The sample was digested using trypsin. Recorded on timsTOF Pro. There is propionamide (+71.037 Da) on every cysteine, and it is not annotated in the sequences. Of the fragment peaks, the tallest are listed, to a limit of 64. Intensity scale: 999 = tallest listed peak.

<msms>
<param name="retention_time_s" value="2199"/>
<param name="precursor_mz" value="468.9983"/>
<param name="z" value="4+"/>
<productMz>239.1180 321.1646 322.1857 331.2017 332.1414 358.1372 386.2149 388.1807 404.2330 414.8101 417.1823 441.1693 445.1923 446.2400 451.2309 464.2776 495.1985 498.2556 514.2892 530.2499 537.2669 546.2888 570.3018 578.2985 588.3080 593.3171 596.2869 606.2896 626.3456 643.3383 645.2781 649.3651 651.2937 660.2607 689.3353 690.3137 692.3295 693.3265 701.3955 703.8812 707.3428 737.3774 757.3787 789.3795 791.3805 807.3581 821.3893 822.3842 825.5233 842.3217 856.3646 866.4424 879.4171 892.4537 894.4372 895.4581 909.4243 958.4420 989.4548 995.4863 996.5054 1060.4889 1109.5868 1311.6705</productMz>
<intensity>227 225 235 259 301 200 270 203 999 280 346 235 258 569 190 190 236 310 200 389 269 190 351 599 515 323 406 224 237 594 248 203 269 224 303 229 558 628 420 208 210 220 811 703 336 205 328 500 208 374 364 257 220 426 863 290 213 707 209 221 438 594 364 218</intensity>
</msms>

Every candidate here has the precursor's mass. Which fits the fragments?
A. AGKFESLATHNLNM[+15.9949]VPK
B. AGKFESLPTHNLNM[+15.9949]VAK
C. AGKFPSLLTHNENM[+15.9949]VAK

Which one? C, AGKFPSLLTHNENM[+15.9949]VAK.

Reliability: 99%
Fragment annotation:
| m/z | ion |
|---|---|
| 358.14 | internal NEN |
| 386.21 | b4-H2O+ |
| 404.23 | b4+ |
| 495.20 | internal HNEN |
| 530.25 | y9++ |
| 570.30 | b6-H2O+ |
| 578.30 | y5+ |
| 588.31 | b6+ |
| 643.34 | y11++ |
| 649.37 | internal PSLLTH |
| 689.34 | y6-H2O+ |
| 690.31 | y6-NH3+ |
| 701.40 | b7+ |
| 707.34 | y6+ |
| 821.39 | y7+ |
| 892.45 | y16-H2O++ |
| 958.44 | y8+ |